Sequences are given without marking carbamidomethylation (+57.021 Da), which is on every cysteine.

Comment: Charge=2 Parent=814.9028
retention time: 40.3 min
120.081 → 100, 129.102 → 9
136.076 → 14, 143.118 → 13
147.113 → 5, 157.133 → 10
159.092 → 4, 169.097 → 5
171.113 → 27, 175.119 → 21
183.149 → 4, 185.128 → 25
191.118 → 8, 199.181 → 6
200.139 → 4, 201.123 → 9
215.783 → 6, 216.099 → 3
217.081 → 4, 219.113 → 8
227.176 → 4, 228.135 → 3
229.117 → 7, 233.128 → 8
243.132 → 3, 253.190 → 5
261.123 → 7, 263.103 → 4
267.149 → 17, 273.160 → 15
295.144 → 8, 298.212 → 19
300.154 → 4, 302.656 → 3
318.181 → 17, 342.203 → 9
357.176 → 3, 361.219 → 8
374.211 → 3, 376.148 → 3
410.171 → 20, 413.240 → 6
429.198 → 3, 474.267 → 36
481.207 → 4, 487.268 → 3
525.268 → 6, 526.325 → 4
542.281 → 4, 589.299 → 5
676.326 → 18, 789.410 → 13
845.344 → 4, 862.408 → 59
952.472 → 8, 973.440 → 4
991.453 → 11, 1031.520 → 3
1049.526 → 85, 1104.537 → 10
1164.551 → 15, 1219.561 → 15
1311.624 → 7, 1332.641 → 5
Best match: VAFFDPYLSDGIER 99%
Molecular formula: C76H109N17O23
Theoretical neutral mass: 1627.7882 Da
Precursor error: +1.7 ppm
Bond coverage: 10 of 13
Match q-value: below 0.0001
Residues whose order the peaks leave open: V1-A2, G11-E13
Fragment annotation: 175.119 -> y1 | 474.267 -> y4 | 589.299 -> y5 | 676.326 -> y6 | 789.410 -> y7 | 952.472 -> y8 | 1049.526 -> y9 | 525.268 -> y9^2 | 1164.551 -> y10 | 1311.624 -> y11 | 171.113 -> b2 | 318.181 -> b3 | 1031.520 -> y9-18 | 143.118 -> a2 | 191.118 -> int. AF-28 | 201.123 -> int. LS | 219.113 -> int. AF | 233.128 -> int. PY-28 | 243.132 -> int. IE | 261.123 -> int. PY | 263.103 -> int. FD | 267.149 -> int. FF-28 | 295.144 -> int. FF | 300.154 -> int. GIE | 376.148 -> int. DPY | 410.171 -> int. FFD | 481.207 -> int. AFFD | 120.081 -> Imm-F | 136.076 -> Imm-Y
Likely co-fragmented peptide: ALLIDLEPGTMDSVR [z=2] - 185.128 -> b2 | 298.212 -> b3 | 361.219 -> y3 | 526.325 -> b5 | 862.408 -> y8 | 991.453 -> y9 | 1104.537 -> y10 | 1219.561 -> y11 | 1332.641 -> y12

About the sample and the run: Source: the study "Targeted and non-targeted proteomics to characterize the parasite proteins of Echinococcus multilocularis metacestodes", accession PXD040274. Organism(s): Echinococcus multilocularis. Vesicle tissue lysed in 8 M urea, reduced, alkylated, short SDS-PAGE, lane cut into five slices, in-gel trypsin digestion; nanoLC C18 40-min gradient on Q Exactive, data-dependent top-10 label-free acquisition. Sample conditions: material: metacestode vesicle tissue; method: nanoLC C18, Q Exactive, data-dependent label-free. Protease: trypsin. The fragmentation method was HCD.